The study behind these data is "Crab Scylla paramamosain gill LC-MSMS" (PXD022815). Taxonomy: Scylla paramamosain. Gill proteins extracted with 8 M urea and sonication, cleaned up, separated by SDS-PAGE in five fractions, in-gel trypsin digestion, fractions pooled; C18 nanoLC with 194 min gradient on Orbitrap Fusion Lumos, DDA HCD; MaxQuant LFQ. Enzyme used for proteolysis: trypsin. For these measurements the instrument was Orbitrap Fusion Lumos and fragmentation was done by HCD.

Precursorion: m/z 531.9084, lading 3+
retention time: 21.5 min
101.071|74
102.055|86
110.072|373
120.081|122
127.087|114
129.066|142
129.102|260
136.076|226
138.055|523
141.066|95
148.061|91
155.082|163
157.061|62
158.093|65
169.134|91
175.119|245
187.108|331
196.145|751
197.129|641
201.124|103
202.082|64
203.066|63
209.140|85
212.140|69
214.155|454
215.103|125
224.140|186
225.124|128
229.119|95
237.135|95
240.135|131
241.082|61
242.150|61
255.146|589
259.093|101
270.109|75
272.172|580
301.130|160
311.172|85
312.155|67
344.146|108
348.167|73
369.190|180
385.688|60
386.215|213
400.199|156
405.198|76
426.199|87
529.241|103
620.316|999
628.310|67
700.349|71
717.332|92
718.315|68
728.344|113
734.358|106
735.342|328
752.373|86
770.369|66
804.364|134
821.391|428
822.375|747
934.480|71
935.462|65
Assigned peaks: 110.072: imm(H), 136.076: imm(Y), 155.082: b2-CH4SO, 259.093: y2-H2O, 148.061: y1, 102.055: imm(E), 405.198: y3, 270.109: b3-CH4SO, 770.369: y6, 385.688: y6^2+
Best match: AM[+15.9949]DVEVYHVEKEE
Match confidence: 90%
Modifications: oxidation on M2
Elemental formula: C68H104N16O26S
Precursor mass error: +0.3 ppm
Matched intensity: 11%
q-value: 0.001
Organism: Scylla paramamosain
Probable second peptide in the scan: QLSNSFNPR [z=2] - 175.119: y1, 242.150: b2, 272.172: y2, 386.215: y3, 620.316: y5, 734.358: y6, 821.391: y7, 934.480: y8